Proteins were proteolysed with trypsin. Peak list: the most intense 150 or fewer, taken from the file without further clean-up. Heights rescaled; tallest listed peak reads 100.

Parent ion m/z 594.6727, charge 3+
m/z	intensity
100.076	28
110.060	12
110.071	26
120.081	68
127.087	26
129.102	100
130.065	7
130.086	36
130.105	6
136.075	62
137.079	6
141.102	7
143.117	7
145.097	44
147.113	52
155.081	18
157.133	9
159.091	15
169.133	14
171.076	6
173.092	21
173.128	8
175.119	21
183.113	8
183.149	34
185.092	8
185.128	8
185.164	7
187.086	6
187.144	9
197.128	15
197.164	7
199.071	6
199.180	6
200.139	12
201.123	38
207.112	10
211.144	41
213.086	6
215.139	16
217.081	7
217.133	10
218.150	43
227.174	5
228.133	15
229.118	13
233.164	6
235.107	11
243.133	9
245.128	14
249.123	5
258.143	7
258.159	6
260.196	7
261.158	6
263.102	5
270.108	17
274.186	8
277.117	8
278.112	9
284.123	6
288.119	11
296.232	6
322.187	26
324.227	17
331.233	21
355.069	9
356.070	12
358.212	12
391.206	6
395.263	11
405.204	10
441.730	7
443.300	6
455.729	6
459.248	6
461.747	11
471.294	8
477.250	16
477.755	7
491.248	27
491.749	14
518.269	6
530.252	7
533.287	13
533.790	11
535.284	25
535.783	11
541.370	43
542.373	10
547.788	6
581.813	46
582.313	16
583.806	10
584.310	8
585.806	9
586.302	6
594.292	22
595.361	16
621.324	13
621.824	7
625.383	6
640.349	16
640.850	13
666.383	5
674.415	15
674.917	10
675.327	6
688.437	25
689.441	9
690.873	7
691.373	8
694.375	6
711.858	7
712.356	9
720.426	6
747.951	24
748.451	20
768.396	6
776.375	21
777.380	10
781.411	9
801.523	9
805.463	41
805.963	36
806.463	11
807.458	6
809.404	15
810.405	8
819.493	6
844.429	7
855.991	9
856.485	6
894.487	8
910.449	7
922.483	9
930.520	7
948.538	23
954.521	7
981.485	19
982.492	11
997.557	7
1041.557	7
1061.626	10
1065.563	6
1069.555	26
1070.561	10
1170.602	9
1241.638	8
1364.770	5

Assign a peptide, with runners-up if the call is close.
ATDFVRPGHIFPLIAK (firm, 99%)

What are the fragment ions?
129.102 -> y1-18, 120.081 -> imm(F), 147.113 -> y1, 145.097 -> a2, 218.150 -> y2, 541.370 -> y5, 805.463 -> y14^2, 201.123 -> y2-17, 130.086 -> y1-17, 805.963 -> y14^2+i, 491.248 -> b9^2, 110.071 -> imm(H), 688.437 -> y6, 747.951 -> y13^2, 173.092 -> b2, 331.233 -> y3, 748.451 -> y13^2+i, 981.485 -> b9, 155.081 -> b2-18, 270.108 -> b3-18, 324.227 -> internal PLI, 674.415 -> y12^2, 491.749 -> b9^2+i, 621.324 -> b11^2, 200.139 -> y2-18, 358.212 -> internal IFP, 288.119 -> b3, 982.492 -> b9+i, 395.263 -> internal PLIA, 806.463 -> y14^2+2i, 542.373 -> y5+i, 674.917 -> y12^2+i, 801.523 -> y7, 689.441 -> y6+i, 855.991 -> y15^2, 471.294 -> internal IFPL, 1241.638 -> b11, 621.824 -> b11^2+i, 844.429 -> b8, 547.788 -> b10^2, 518.269 -> internal DFVR, 130.105 -> y1-18+i

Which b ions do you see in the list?
b2, b3, b8, b9, b10 and b11.

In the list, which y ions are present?
y1, y2, y3, y5, y6, y7, y12, y13, y14 and y15.